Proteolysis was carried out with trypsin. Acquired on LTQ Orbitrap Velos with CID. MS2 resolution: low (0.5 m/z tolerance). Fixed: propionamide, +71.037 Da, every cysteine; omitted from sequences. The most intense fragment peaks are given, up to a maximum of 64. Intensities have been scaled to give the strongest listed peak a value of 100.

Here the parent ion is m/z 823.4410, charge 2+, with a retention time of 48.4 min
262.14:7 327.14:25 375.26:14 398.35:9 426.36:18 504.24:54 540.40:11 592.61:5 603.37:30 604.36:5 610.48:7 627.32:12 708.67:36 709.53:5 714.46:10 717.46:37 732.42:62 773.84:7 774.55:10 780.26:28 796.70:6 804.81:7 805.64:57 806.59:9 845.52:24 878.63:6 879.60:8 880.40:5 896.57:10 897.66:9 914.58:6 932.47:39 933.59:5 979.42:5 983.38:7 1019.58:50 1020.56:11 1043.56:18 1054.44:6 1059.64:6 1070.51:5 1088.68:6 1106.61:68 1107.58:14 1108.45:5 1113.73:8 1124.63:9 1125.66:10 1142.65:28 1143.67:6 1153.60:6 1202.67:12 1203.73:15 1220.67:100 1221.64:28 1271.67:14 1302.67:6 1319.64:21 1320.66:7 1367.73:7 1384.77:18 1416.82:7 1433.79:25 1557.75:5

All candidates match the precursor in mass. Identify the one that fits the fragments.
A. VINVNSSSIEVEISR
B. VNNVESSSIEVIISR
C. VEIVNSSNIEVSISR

Which one? A, VINVNSSSIEVEISR.

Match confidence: 0.99
Assigned peaks:
y2: 262.14
b3: 327.14
y3: 375.26
a4: 398.35
b4: 426.36
y4: 504.24
b5: 540.40
y5: 603.37
y5 13C: 604.36
b6-NH3: 610.48
b6: 627.32
b7: 714.46
y13 2+: 717.46
y6: 732.42
y7: 845.52
b9-H2O: 896.57
y8: 932.47
y8 13C: 933.59
y9: 1019.58
y9 13C: 1020.56
b10: 1043.56
y10-H2O: 1088.68
y10: 1106.61
y10 13C: 1107.58
b11-H2O: 1124.63
b11-NH3: 1125.66
b11: 1142.65
b11 13C: 1143.67
y11-H2O: 1202.67
y11: 1220.67
y11 13C: 1221.64
b12: 1271.67
y12-NH3: 1302.67
y12: 1319.64
y12 13C: 1320.66
b13-NH3: 1367.73
b13: 1384.77
y13-NH3: 1416.82
y13: 1433.79